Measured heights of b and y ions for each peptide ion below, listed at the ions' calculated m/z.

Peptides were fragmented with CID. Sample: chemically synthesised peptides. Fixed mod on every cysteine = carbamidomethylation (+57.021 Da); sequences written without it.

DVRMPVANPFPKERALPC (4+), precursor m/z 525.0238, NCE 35
179.048|3.6 <y1>
186.106|1.4 <b3++>
215.103|2.0 <b2>
251.626|1.9 <b4++>
276.101|10.1 <y2>
300.152|13.5 <b5++>
308.665|0.3 <y5++>
324.176|0.3 <y8+++>
371.204|12.7 <b3>
373.187|0.7 <y6++>
373.199|0.7 <y9+++>
385.205|16.8 <b7++>
389.185|0.7 <y3>
405.550|6.8 <y10+++>
437.234|1.0 <y7++>
442.226|12.4 <b8++>
451.576|1.0 <b12+++>
460.222|1.9 <y4>
485.761|5.0 <y8++>
490.753|1.2 <b9++>
500.266|2.1 <y13+++>
502.244|14.3 <b4>
559.295|2.8 <y9++>
564.287|4.8 <b10++>
570.303|2.3 <b15+++>
576.297|2.5 <y15+++>
607.821|47.9 <y10++>
607.998|47.9 <b16+++>
612.813|2.5 <b11++>
616.324|1.9 <y5>
628.331|14.0 <y16+++>
664.843|46.3 <y11++>
698.365|19.2 <b6>
700.361|100.0 <y12++>
741.382|1.1 <b13++>
745.366|1.0 <y6>
749.895|3.5 <y13++>
769.403|5.9 <b7>
798.422|9.1 <y14++>
819.433|0.2 <b14++>
854.951|0.5 <b15++>
863.942|0.2 <y15++>
873.461|0.2 <y7>
883.445|2.4 <b8>
911.493|0.3 <b16++>
960.020|0.1 <b17++>
970.514|0.3 <y8>
980.498|0.1 <b9>
991.527|0.1 <y17++>
1117.582|0.1 <y9>
1127.567|0.1 <b10>
1214.635|0.1 <y10>

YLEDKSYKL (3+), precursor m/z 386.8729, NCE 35
132.102|5.1 <y1>
212.134|0.2 <y3++>
255.650|4.6 <y4++>
260.197|2.6 <y2>
277.155|20.5 <b2>
319.697|7.8 <y5++>
325.163|2.6 <b5++>
368.679|12.6 <b6++>
406.197|2.3 <b3>
423.260|6.8 <y3>
441.732|100.0 <y7++>
450.211|1.0 <b7++>
498.274|56.3 <y8++>
510.292|7.7 <y4>
514.258|6.4 <b8++>
521.224|2.4 <b4>
638.387|1.3 <y5>
649.319|1.7 <b5>
736.351|0.8 <b6>
753.414|1.3 <y6>
882.457|0.2 <y7>
899.415|0.4 <b7>

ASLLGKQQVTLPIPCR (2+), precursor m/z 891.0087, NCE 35
272.160|1.0 <b3>
335.150|0.6 <y2>
385.245|3.1 <b4>
432.202|49.6 <y3>
442.266|2.7 <b5>
463.277|0.2 <b9++>
478.273|0.3 <y8++>
542.303|1.3 <y9++>
545.286|2.3 <y4>
570.343|5.8 <b11++>
570.361|5.8 <b6>
606.332|0.8 <y10++>
642.339|100.0 <y5>
670.379|8.9 <y11++>
675.411|0.4 <b13++>
698.420|24.6 <b7>
698.890|24.6 <y12++>
755.423|51.9 <y6>
755.432|51.9 <y13++>
811.974|10.9 <y14++>
826.478|12.6 <b8>
855.490|5.9 <y15++>
856.471|53.6 <y7>
925.547|17.3 <b9>
955.539|27.6 <y8>
1026.594|12.6 <b10>
1083.598|30.8 <y9>
1139.678|54.1 <b11>
1211.656|53.8 <y10>
1236.731|2.1 <b12>
1339.751|5.9 <y11>
1349.815|52.1 <b13>
1396.773|19.6 <y12>
1446.868|0.4 <b14>
1509.857|1.6 <y13>
1606.899|3.2 <b15>
1622.941|0.1 <y14>

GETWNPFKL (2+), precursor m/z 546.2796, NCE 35
187.071|7.8 <b2>
260.197|15.8 <y2>
288.119|12.1 <b3>
407.265|3.8 <y3>
453.248|31.1 <y7++>
474.198|8.9 <b4>
480.732|100.0 <b8++>
504.318|47.5 <y4>
517.769|4.9 <y8++>
588.241|31.6 <b5>
618.361|20.5 <y5>
685.294|1.9 <b6>
804.440|15.2 <y6>
832.362|30.0 <b7>
905.488|23.6 <y7>
960.457|46.0 <b8>

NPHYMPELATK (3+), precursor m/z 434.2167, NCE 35
147.113|3.6 <y1>
160.102|0.3 <y3++>
175.085|3.0 <b3++>
212.103|2.5 <b2>
216.644|8.7 <y4++>
248.160|13.5 <y2>
256.616|4.4 <b4++>
281.166|0.7 <y5++>
319.198|22.5 <y3>
322.136|26.4 <b5++>
329.692|100.0 <y6++>
349.162|3.6 <b3>
370.663|10.8 <b6++>
395.212|3.9 <y7++>
432.282|0.1 <y4>
476.744|2.3 <y8++>
491.726|15.5 <b8++>
512.225|19.4 <b4>
527.245|5.2 <b9++>
545.273|16.3 <y9++>
561.324|11.1 <y5>
577.769|3.4 <b10++>
593.800|31.9 <y10++>
643.266|47.2 <b5>
658.377|89.7 <y6>
740.318|0.6 <b6>
789.417|0.5 <y7>
869.361|4.5 <b7>
952.481|0.3 <y8>
982.445|0.1 <b8>
1053.482|0.2 <b9>

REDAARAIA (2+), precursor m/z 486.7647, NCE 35
203.139|2.6 <y2>
251.161|0.3 <y5++>
272.130|0.3 <b5++>
274.176|0.8 <y3>
286.151|8.4 <b2>
350.180|51.9 <b6++>
385.699|37.5 <b7++>
401.178|94.1 <b3>
408.714|0.5 <y8++>
430.277|2.3 <y4>
442.241|66.8 <b8++>
472.215|7.5 <b4>
501.314|8.4 <y5>
543.252|9.8 <b5>
572.352|100.0 <y6>
687.378|19.6 <y7>
699.353|0.7 <b6>
770.390|0.3 <b7>
816.421|14.0 <y8>
883.474|0.2 <b8>

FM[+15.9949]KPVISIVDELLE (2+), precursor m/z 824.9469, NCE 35
261.145|11.9 <y2>
295.111|9.4 <b2>
374.229|5.4 <y3>
410.225|2.3 <b7++>
423.206|12.5 <b3>
466.767|2.1 <b8++>
503.271|7.1 <y4>
516.302|3.4 <b9++>
520.259|3.2 <b4>
573.815|7.1 <b10++>
618.298|12.2 <y5>
619.327|23.9 <b5>
638.336|46.9 <b11++>
694.878|76.1 <b12++>
717.367|22.1 <y6>
732.411|100.0 <b6>
751.413|99.4 <y13++>
751.420|99.4 <b13++>
819.443|0.4 <b7>
830.451|3.1 <y7>
917.483|27.4 <y8>
932.527|42.2 <b8>
1030.567|11.8 <y9>
1031.596|48.9 <b9>
1129.635|3.4 <y10>
1146.623|21.2 <b10>
1226.688|19.1 <y11>
1275.665|26.3 <b11>
1354.783|13.5 <y12>
1388.749|49.4 <b12>
1501.818|3.8 <y13>
1501.833|3.8 <b13>

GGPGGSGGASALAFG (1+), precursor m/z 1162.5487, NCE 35
407.229|0.9 <y4>
413.178|1.9 <b6>
470.199|1.3 <b7>
527.221|2.3 <b8>
565.298|1.0 <y6>
598.258|5.2 <b9>
636.335|9.5 <y7>
685.290|3.3 <b10>
693.357|9.5 <y8>
750.378|10.6 <y9>
756.327|10.6 <b11>
837.410|6.7 <y10>
869.411|29.9 <b12>
894.432|11.7 <y11>
940.448|50.7 <b13>
951.453|5.7 <y12>
1048.506|85.7 <y13>
1087.517|100.0 <b14>
1105.527|4.1 <y14>

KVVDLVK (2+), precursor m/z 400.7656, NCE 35
147.113|16.9 <y1>
228.171|5.8 <b2>
246.181|3.8 <y2>
278.179|0.1 <b5++>
287.184|1.1 <y5++>
327.239|6.4 <b3>
327.713|6.4 <b6++>
336.718|1.7 <y6++>
359.265|42.0 <y3>
442.266|28.1 <b4>
474.292|9.4 <y4>
555.350|6.4 <b5>
573.361|68.6 <y5>
654.419|29.9 <b6>
672.429|100.0 <y6>